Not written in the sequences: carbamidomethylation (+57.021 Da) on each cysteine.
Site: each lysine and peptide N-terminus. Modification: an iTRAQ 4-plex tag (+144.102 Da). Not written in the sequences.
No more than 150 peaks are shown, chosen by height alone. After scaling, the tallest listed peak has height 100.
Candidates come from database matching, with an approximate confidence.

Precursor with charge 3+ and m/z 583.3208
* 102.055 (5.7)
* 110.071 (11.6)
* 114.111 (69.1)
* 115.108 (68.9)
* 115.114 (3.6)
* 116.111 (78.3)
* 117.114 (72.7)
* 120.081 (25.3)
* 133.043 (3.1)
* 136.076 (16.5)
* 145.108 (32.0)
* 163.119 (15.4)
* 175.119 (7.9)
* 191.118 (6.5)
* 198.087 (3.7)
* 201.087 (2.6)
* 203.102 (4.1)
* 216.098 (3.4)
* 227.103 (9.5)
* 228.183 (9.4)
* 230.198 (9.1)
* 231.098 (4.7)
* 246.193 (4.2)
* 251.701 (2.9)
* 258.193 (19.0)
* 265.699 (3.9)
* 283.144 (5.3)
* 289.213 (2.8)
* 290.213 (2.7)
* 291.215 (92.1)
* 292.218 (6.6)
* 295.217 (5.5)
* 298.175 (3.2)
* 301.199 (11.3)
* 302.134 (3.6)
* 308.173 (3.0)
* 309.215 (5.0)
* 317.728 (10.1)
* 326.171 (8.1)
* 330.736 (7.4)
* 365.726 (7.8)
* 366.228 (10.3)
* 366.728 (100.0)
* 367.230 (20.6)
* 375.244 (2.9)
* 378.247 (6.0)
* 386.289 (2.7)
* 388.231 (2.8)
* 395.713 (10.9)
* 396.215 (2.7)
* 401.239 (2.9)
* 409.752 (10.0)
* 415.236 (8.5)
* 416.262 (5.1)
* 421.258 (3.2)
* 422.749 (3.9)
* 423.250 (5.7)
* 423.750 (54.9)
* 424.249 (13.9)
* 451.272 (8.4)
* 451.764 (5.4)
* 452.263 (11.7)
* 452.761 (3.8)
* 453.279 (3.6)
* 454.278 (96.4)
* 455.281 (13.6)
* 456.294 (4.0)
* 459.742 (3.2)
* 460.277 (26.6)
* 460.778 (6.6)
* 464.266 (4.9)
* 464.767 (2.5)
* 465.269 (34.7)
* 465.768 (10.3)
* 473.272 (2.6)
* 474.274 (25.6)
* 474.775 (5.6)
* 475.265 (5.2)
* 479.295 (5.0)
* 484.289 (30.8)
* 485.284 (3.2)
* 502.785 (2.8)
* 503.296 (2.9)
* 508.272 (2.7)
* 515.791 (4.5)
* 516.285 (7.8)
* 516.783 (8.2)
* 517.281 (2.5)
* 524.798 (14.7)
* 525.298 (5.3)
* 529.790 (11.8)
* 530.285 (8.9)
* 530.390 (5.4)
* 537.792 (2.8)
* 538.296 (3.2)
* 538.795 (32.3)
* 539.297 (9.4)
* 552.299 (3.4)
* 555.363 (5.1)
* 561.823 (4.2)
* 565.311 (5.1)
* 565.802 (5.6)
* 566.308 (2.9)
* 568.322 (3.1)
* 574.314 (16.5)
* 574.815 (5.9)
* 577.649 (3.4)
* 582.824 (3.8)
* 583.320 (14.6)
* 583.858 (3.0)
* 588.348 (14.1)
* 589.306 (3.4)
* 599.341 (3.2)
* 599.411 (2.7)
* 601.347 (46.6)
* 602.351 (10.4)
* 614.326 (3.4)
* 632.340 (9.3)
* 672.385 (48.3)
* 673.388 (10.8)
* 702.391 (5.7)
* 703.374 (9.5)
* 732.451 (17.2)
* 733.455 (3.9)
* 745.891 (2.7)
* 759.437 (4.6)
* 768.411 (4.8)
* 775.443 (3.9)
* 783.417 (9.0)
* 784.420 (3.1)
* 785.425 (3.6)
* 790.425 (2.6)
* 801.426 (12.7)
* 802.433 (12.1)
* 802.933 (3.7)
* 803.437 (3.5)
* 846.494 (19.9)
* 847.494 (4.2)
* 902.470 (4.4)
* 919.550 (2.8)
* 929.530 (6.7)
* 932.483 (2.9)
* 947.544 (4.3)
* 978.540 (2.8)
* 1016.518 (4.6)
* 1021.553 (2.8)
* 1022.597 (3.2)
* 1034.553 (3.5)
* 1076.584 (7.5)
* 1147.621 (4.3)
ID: LKSDNTEAFYK
How sure: highly likely, 90%
Mods: only the fixed ones
Mass error: -6.4 ppm
Bond coverage: 10 of 10
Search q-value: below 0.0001
Protein match: DnaJ homolog subfamily C member 3 (Dnajc3, Q91YW3)
Location: 217-227
Precursor neutral mass: 1746.941 Da
Order not shown by the fragments: none
Marked peaks:
immonium E	102.055
reporter	114.111
reporter	115.108
reporter	115.114
reporter	116.111
reporter	117.114
immonium F	120.081
immonium Y	136.076
whole tag	145.108
int NT-18	198.087
int EA	201.087
int TE-28	203.102
int NT	216.098
a1	230.198
int TE	231.098
b1	258.193
b2^2	265.699
y1	291.215
y1 iso1	292.218
int TEA	302.134
b3^2	309.215
b4^2	366.728
b4^2 iso1	367.230
b5-17^2	415.236
b5^2	423.750
b5^2 iso1	424.249
y2	454.278
y2 iso1	455.281
b6-18^2	465.269
b6-18^2 iso1	465.768
b6^2	474.274
b6^2 iso1	474.775
int KSD	475.265
b7-18^2	529.790
b7-17^2	530.285
b2	530.390
b7^2	538.795
b7^2 iso1	539.297
b8-18^2	565.311
b8-17^2	565.802
b8-17^2 iso1	566.308
b8^2	574.314
b8^2 iso1	574.815
precursor-17^3	577.649
int KSDN	589.306
b3-18	599.411
y3	601.347
y3 iso1	602.351
y4	672.385
y4 iso1	673.388
b4	732.451
b4 iso1	733.455
y10^2	745.891
y5-18	783.417
y5-18 iso1	784.420
y5	801.426
y5 iso1	802.433
y5 iso2	803.437
b5	846.494
b5 iso1	847.494
y6	902.470
a6	919.550
b6-18	929.530
b6	947.544
y7	1016.518
b7	1076.584
b8	1147.621

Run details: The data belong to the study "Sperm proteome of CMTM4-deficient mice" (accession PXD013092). Origin (species): Mus musculus. The sample: material: sperm; itraq mix: Cmtm4 knockout and wild type. Protease used: trypsin. Source instrument: Q Exactive.